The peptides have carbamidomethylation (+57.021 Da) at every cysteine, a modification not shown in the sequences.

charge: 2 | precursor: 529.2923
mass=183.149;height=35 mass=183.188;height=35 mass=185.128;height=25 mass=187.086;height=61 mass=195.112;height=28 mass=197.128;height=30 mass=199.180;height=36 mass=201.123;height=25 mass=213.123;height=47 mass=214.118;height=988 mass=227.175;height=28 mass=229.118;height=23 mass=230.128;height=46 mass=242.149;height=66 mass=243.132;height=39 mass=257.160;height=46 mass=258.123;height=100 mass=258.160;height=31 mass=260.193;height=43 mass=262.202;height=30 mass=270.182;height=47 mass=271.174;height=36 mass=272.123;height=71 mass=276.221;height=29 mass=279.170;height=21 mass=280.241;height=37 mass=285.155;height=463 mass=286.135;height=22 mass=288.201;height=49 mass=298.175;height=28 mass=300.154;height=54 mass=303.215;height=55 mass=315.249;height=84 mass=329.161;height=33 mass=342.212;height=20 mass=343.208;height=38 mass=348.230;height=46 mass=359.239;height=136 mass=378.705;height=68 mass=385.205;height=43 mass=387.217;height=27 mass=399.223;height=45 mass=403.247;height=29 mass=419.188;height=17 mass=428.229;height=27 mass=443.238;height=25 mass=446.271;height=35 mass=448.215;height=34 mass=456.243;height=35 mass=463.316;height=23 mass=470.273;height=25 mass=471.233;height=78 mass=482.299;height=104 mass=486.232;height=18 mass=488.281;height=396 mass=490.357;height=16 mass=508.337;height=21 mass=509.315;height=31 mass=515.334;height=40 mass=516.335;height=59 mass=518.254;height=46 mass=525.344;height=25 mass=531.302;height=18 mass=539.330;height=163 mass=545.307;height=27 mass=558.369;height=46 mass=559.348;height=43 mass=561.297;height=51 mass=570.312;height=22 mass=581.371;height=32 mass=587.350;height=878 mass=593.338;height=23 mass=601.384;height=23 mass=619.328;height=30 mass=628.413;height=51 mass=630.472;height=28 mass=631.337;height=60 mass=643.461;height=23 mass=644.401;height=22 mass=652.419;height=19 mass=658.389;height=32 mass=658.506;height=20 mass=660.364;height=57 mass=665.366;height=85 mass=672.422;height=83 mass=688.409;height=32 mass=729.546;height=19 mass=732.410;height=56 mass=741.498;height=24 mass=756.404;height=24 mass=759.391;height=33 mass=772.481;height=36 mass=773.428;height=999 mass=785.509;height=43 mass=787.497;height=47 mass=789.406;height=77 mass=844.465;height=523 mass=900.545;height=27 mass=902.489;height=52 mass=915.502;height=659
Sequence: (+43.01)-VAAWVEALR (0.99)
Molecular formula: C48H76N14O13 | Precursor error: -1.5 ppm | Intensity explained: 66% | Bond coverage: 7 of 8 | From protein: CDKN2A-interacting protein (CDKN2AIP, Q9NXV6) | Location: 15-23 | Observed mass: 1056.570 Da
Matched peaks: {"int(AL)": 185.13, "int(VE-CO)": 201.12, "b(2)": 214.12, "int(VE)": 229.12, "int(AW-CO)": 230.13, "a(3)": 257.16, "int(AW)": 258.12, "y(2)-NH3": 271.17, "b(3)": 285.16, "y(2)": 288.20, "int(VEA)": 300.15, "int(AAW)": 329.16, "y(3)-NH3": 342.21, "y(3)": 359.24, "y(6)-NH3^2+": 378.71, "y(6)^2+": 387.22, "int(AAWV)": 428.23, "a(4)": 443.24, "y(4)-H2O": 470.27, "b(4)": 471.23, "int(AWVE)": 486.23, "y(4)": 488.28, "y(5)": 587.35, "y(6)-NH3": 756.40, "y(6)": 773.43, "y(7)": 844.47, "y(8)": 915.50}

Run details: Sample origin: Homo sapiens. Experimental condition: strain: BT-474; material: cultured breast cancer cells; extract: full proteome, hydrophilic strong anion exchange fractionation; fraction: 12. The peptides come from proteins digested with trypsin. For these spectra the fragmentation method was HCD.